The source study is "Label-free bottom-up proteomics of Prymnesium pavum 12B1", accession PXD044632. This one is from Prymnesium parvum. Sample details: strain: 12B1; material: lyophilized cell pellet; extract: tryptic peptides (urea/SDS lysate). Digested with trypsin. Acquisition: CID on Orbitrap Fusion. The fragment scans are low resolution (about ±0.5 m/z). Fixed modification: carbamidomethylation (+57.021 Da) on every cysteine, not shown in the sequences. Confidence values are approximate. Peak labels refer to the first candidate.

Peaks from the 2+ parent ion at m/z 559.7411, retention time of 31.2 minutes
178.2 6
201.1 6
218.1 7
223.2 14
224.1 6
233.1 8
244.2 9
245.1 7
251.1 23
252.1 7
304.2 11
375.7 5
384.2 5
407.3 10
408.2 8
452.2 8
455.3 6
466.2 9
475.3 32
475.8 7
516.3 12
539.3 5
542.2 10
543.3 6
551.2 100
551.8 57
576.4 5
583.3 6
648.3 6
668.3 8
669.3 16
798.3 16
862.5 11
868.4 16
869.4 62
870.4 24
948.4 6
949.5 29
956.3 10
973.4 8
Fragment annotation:
mz,ion
223.2,a2
233.1,b2-H2O
251.1,b2
304.2,b3-H2O
407.3,y3
668.3,y5
868.4,y7
Proposed sequence: YSAETCPYK
Confidence in the match: 95%
Runners-up: none close
Modifications: only the fixed ones; Precursor error: -6.6 ppm; Share of listed intensity explained: 15%; Bonds covered: 3 of 8; From protein: Uncharacterized protein (AB1Y20_015623, A0AB34K125); Protein positions: 131-139; Organism: Prymnesium parvum